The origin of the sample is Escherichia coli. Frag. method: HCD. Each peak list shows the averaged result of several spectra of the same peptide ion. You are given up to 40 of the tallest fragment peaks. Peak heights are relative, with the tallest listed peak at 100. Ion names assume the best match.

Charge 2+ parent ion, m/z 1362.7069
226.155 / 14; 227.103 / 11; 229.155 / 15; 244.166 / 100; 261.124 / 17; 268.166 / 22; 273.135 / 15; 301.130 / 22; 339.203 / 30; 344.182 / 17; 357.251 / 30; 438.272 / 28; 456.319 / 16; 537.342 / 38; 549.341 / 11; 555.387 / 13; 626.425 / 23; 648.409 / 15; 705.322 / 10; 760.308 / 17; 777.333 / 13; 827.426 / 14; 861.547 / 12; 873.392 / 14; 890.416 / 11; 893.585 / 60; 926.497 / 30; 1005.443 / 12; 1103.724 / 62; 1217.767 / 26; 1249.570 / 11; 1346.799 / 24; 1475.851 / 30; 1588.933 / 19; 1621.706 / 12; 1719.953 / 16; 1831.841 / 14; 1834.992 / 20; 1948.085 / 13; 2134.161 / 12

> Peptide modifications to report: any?
No, none to report.

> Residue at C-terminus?
That is lysine (K).

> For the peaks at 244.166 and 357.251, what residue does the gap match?
gap=113.085; residue=leucine or isoleucine (L/I); residue mass=113.084

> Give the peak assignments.
y2 = 244.166, y3 = 357.251, y4 = 456.319, y5 = 555.387, y6 = 626.425, y9 = 893.585, y11 = 1103.724, y12 = 1217.767, y13 = 1346.799, y14 = 1475.851, y15 = 1588.933, y17 = 1834.992, y18 = 1948.085, b2 = 301.130, b8 = 777.333, b9 = 890.416, b10 = 1005.443, b12 = 1249.570, b15 = 1621.706, b17 = 1831.841, y2-18 = 226.155, b8-17 = 760.308, b9-17 = 873.392, a2 = 273.135, int. PAV = 268.166, int. PAVA = 339.203, int. PAVAV = 438.272, int. PAVAVV = 537.342, int. PLPAVA = 549.341

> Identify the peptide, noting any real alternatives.
NWSGFGGALDMLEENPLPAVAVVIPK - high

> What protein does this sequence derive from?
Cell division protein FtsX (ftsX, P0AC30), residues 154 to 179.